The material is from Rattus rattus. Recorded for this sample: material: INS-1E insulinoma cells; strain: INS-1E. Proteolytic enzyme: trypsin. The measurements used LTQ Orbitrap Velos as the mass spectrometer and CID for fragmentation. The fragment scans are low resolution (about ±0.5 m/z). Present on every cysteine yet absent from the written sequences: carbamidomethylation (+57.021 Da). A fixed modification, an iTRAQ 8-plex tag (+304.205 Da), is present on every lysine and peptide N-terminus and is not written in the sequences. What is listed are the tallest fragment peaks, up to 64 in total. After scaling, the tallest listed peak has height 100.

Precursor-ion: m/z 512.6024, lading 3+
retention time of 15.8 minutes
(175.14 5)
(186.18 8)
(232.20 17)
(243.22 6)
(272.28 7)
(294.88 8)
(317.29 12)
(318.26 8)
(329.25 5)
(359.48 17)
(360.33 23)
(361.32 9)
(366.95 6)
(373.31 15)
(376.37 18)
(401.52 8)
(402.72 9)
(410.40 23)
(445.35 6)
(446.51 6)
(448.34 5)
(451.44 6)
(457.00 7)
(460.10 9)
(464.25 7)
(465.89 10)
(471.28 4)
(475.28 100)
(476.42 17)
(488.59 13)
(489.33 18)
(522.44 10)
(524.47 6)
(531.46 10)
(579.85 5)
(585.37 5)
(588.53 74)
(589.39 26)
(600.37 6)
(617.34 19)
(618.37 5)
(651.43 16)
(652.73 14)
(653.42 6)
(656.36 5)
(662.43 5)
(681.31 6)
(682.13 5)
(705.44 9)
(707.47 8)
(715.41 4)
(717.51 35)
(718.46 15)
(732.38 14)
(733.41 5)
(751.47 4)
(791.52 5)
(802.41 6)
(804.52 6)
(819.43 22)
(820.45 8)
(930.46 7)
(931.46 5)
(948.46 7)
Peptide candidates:
  AVIESDQEQGR 0.99
Modified residues: only the fixed ones
Labelled peaks: 175.14 [y1], 232.20 [y2], 294.88 [b3^2], 359.48 [b4^2], 360.33 [y3], 366.95 [y6^2], 376.37 [b1], 402.72 [b5^2], 410.40 [y7^2], 465.89 [y8-H2O^2], 471.28 [y4-H2O], 489.33 [y4], 522.44 [y9-H2O^2], 524.47 [b7^2], 531.46 [y9^2], 579.85 [b8-H2O^2], 588.53 [b3], 589.39 [b3 M+1], 600.37 [y5-NH3], 617.34 [y5], 618.37 [y5 M+1], 715.41 [y6-NH3], 717.51 [b4], 718.46 [b4 M+1], 732.38 [y6], 733.41 [y6 M+1], 802.41 [y7-NH3], 804.52 [b5], 819.43 [y7], 820.45 [y7 M+1], 930.46 [y8-H2O], 948.46 [y8]